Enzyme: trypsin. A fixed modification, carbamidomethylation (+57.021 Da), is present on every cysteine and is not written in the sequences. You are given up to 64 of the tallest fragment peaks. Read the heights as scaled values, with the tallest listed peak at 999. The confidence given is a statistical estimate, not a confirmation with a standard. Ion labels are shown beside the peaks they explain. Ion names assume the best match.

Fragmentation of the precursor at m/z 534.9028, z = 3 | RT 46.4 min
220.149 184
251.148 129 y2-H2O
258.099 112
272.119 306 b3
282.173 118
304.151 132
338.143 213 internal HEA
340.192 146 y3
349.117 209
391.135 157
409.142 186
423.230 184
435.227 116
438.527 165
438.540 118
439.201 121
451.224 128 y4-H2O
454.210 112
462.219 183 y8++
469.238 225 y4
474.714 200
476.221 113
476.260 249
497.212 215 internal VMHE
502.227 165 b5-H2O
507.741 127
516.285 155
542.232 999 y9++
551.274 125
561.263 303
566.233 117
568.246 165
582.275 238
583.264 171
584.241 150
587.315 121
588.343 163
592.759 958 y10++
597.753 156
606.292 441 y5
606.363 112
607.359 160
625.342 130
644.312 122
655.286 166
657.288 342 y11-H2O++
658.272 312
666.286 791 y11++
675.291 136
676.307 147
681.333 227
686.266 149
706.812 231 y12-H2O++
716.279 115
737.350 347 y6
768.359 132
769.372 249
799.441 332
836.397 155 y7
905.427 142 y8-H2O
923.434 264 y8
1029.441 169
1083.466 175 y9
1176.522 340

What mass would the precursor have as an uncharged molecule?
1601.687 Da, where the mass equals 3 times (m/z − 1.00728).

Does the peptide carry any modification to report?
No, none to report.

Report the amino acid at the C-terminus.
H (histidine).

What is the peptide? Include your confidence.
1. GDVFTCSVMHEALH, probability 0.99

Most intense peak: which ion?
m/z 542.232 is y9++: the last 9 residues (CSVMHEALH), charge 2+.

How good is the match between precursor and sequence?
Theoretical m/z 534.9062; mass error -6.3 ppm.